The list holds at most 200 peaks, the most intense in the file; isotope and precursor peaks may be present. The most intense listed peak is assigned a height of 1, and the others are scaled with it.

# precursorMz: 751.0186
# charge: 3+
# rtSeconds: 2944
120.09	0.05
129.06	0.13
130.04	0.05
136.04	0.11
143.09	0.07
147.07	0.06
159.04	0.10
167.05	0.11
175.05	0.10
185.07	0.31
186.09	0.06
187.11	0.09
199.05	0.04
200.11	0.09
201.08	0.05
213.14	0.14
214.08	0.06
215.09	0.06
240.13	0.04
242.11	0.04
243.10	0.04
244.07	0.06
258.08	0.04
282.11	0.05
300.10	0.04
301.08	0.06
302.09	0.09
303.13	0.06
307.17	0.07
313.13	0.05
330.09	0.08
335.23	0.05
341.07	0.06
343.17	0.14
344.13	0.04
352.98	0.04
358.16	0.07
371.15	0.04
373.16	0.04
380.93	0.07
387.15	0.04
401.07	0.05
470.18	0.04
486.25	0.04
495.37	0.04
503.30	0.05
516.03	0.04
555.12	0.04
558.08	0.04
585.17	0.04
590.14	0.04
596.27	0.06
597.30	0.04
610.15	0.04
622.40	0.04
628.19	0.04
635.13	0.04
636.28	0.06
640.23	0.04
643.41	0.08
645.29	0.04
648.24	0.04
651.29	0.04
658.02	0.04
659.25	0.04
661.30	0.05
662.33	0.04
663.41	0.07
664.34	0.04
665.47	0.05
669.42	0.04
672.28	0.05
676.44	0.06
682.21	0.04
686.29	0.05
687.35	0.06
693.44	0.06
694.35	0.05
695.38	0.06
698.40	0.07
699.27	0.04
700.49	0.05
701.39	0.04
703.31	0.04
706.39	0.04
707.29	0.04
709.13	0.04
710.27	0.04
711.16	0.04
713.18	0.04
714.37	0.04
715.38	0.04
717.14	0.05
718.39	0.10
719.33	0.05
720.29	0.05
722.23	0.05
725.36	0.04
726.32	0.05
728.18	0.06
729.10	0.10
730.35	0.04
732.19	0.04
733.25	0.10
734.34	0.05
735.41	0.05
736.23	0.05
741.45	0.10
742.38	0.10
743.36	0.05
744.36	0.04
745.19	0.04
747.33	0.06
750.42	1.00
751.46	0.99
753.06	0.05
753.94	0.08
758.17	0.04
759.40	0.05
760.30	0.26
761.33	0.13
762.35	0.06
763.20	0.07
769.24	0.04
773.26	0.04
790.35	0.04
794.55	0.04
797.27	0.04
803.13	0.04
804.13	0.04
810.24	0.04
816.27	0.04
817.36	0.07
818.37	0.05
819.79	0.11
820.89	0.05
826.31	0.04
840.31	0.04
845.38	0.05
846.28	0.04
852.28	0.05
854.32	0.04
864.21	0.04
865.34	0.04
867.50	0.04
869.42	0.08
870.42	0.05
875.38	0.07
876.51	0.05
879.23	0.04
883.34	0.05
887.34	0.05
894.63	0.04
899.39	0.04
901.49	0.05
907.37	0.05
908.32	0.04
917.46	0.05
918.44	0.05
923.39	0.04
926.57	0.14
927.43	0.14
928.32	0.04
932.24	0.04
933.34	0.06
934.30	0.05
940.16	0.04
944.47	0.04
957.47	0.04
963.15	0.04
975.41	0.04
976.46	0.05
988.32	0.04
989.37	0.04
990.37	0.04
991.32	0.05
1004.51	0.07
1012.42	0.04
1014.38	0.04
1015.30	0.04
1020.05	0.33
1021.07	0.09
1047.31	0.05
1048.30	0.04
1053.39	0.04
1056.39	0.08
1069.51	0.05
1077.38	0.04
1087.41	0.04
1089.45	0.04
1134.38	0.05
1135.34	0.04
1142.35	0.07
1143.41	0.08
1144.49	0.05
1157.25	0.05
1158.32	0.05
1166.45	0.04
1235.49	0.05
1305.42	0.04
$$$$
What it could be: {"LVSVDVDQC(cam)TSD(cam)DPC(cam)SLKR": "moderate", "LVSVDVDQC(cam)TSDD(cam)PC(cam)SLKR": "very weak"}
Positional isomers that this scan does not fully resolve.
Organism: Exaiptasia diaphana
Observed mass: 2250.034 Da
Identified fragments, taking the likeliest candidate: y1+ (175.05), a2+ (185.07), b2+ (213.14), b3+ (300.10), y4+ (503.30), y5+ (663.41), y11++ (698.40), y6+ (760.30), y6+ isotope (761.33), y13++ (819.79), y14++ (869.42), y7+ (875.38), y7+ isotope (876.51), y15++ (926.57), y16++ (976.46), y17++ (1020.05), y8+ (1047.31), y18++ (1069.51), y9+ (1134.38), y9+ isotope (1135.34), y10+ (1235.49)

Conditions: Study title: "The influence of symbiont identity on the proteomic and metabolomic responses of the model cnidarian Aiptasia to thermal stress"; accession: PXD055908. Organism(s): Exaiptasia diaphana. The sample: material: host tissue fraction (symbionts removed). Enzyme used for proteolysis: trypsin. Acquisition: HCD on Orbitrap Fusion Lumos. Fragments were measured at unit resolution, so match them within 0.5 m/z.